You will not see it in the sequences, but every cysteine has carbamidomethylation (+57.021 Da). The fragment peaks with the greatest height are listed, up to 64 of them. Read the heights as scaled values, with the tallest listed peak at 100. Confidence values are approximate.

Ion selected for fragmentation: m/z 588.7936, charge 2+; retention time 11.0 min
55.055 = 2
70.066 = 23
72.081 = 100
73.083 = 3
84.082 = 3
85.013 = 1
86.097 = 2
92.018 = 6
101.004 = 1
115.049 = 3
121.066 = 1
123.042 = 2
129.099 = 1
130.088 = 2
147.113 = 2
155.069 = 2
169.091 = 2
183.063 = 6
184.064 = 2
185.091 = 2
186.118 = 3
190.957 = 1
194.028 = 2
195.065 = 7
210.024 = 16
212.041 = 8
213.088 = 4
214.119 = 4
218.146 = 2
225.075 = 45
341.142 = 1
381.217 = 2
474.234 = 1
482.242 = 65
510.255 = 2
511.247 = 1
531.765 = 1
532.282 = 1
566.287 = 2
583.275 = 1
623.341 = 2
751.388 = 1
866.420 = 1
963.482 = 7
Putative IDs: {"GGVPDQLEYAK": 0.99}
Mods: none
Molecular formula: C52H81N13O18
Monoisotopic mass: 1175.5823 Da
Intensity explained: 65%
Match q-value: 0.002
From protein: Oleosin (BOLC4T26321H, A0A3P6C0K5)
Protein positions: 153-163
Organism: Brassica oleracea
Residues whose order the peaks leave open: Y9-A10
Annotated peaks: y1 +K = 147.11, y3 +YA = 381.22, y4 +E = 510.26, y5 +L = 623.34, y6 +Q = 751.39, y7 +D = 866.42, y8 +P = 963.48, y8++ = 482.24, b2 +GG = 115.05, b3 +V = 214.12, y1-NH3 = 130.09, internal PD-CO = 185.09, internal PD = 213.09, internal PDQLE = 583.28, P immonium = 70.07, V immonium = 72.08, K-NH3 immonium = 84.08, L/I immonium = 86.10

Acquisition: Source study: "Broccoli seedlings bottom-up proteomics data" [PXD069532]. The sample material stems from Brassica oleracea var. italica. The sample: material: seedlings. The peptides come from proteins digested with trypsin. Fragmentation by HCD; spectra measured on 6550 iFunnel Q-TOF LC/MS.